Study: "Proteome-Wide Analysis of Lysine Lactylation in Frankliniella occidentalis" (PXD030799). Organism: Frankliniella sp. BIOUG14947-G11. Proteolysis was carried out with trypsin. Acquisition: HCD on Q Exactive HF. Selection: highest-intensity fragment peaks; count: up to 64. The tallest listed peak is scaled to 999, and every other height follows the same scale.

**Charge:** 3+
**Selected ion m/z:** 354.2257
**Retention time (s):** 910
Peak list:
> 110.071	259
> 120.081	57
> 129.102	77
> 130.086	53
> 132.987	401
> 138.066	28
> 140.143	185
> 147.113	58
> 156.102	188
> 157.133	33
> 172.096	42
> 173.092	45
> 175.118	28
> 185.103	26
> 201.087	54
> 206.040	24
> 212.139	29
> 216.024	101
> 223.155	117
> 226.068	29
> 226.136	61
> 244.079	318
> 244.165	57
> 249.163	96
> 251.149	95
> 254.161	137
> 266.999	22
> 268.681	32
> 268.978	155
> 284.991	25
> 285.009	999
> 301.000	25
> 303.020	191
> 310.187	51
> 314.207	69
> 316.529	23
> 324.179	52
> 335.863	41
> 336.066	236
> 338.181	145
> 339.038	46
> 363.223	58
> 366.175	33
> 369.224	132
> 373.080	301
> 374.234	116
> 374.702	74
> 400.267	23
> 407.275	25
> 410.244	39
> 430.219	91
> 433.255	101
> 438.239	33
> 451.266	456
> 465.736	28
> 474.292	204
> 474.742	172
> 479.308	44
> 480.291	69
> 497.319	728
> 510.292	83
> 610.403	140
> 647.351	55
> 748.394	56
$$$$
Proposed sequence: LK[Lactyl]HIPRPK, probability 90%
Molecular formula: C49H85N15O11
Calculated monoisotopic mass: 1059.6553 Da
Precursor error: -0.0 ppm
Cleavages seen: 7 of 7
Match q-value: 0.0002
Neutral mass: 1059.655 Da
Labelled peaks:
- 147.113: y1 +K
- 244.165: y2 +P
- 400.267: y3 +R
- 497.319: y4 +P
- 249.163: y4++
- 610.403: y5 +I
- 374.234: y6++ +H
- 474.292: y7++ +K[Lactyl]
- 316.529: y7+++
- 314.207: b2 +LK[Lactyl]
- 451.266: b3 +H
- 226.136: b3++
- 129.102: y1-H2O
- 130.086: y1-NH3
- 479.308: y4-H2O
- 480.291: y4-NH3
- 433.255: b3-H2O
- 110.071: immonium H